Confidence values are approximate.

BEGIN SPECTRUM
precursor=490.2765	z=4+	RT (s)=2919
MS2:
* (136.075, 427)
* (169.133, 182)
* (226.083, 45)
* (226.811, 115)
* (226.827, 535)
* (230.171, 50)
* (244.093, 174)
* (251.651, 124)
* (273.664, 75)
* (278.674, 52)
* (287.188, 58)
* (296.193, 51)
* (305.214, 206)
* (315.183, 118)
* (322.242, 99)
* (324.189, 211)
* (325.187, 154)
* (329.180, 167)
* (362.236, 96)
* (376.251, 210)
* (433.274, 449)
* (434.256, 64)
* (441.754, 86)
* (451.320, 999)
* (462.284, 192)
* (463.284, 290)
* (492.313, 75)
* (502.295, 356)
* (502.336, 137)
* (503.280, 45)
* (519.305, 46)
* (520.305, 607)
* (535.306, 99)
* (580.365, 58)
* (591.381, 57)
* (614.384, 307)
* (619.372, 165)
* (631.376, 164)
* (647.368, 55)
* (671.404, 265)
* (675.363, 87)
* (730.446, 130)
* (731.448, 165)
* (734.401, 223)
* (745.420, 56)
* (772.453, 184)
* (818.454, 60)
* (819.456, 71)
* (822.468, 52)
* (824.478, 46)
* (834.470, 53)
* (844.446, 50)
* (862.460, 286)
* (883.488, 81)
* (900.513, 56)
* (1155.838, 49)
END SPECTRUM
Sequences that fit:
1. (+304.21)-QSVDQPVQTGYK(+304.21), probability 99%
Elemental formula: C74[13C]14H142N18[15N]4O27
Precursor error: +0.2 ppm
Explained intensity: 59%
Backbone bonds with an ion: 10 of 11
Precursor neutral mass: 1957.077 Da
Stretches of unproven order: P6-V7
Matched peaks:
  136.075 Imm-Y
  244.093 internal-DQ
  305.214 whole tag
  325.187 internal-QPV
  329.180 internal-VQT
  433.274 b1
  441.754 y5-H2O 2+
  451.320 y1
  492.313 a2
  502.295 b2-H2O
  503.280 b2-NH3
  520.305 b2
  591.381 a3
  614.384 y2
  619.372 b3
  671.404 y3
  734.401 b4
  772.453 y4
  834.470 a5
  844.446 b5-H2O
  862.460 b5
  883.488 y5-NH3
  900.513 y5

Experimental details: The enzyme used for digestion was trypsin. MS used: Orbitrap Fusion Lumos.